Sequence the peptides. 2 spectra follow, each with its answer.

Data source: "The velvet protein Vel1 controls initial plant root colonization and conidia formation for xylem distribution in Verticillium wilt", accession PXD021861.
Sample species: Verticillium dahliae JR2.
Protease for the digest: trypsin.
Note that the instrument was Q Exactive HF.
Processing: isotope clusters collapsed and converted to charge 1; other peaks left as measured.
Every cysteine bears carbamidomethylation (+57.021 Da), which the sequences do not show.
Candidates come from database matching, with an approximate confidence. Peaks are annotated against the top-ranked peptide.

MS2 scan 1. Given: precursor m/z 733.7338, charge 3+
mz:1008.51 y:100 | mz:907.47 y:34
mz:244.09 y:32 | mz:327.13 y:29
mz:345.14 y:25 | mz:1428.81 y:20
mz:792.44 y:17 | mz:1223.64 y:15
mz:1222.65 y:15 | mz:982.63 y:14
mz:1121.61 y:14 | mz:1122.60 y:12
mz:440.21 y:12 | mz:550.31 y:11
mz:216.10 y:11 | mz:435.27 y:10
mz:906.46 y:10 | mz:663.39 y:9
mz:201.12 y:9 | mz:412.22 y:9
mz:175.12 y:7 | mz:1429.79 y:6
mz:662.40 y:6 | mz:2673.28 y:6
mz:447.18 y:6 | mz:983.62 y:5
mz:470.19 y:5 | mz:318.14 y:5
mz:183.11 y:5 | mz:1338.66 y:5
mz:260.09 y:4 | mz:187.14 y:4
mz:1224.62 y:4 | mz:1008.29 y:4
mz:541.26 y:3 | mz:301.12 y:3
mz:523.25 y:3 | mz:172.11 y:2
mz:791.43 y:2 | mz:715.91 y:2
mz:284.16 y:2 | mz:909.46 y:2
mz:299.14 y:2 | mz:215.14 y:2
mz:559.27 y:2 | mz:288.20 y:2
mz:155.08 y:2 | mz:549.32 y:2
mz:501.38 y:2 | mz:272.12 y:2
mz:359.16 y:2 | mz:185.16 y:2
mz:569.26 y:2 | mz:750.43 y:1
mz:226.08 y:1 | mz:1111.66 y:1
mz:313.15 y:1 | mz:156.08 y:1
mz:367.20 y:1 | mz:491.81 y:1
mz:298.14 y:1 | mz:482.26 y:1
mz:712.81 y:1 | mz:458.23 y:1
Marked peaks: [(907.47, "b10-H2O"), (1428.81, "y13"), (982.63, "y9"), (201.12, "a2"), (470.19, "b5-H2O"), (501.38, "y4"), (569.26, "b6-H2O"), (750.43, "y14^2+"), (1111.66, "y10"), (491.81, "y9^2+"), (298.14, "b3-H2O")]
Best hit: EVSDGVIAPGYEPAALEILKK
Conf.: 90%

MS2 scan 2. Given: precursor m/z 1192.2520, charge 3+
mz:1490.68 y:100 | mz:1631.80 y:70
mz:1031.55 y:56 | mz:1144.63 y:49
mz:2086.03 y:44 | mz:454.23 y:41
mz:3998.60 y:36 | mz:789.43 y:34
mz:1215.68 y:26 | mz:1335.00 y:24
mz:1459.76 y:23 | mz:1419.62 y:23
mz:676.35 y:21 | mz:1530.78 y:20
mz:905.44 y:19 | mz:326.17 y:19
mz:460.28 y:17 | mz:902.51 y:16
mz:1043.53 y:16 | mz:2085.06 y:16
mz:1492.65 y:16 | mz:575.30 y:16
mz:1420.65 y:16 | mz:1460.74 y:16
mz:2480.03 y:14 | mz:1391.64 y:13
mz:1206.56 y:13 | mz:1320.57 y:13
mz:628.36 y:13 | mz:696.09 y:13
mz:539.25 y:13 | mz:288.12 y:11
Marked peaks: [(1490.68, "b16"), (1031.55, "y9"), (1144.63, "y10"), (454.23, "int(PDIQ)"), (789.43, "y7"), (1215.68, "y11"), (1459.76, "y13"), (676.35, "y6"), (1530.78, "y14"), (905.44, "b9"), (326.17, "int(PDI)"), (460.28, "y4"), (902.51, "y8"), (2085.06, "y19"), (575.30, "y5"), (1206.56, "b12"), (1320.57, "b14"), (539.25, "b11^2+"), (288.12, "int(TAD)")]
Best hit: KYGQSAGNVGDEGGVAPDIQTADEALELITDAIEK
Conf.: 90%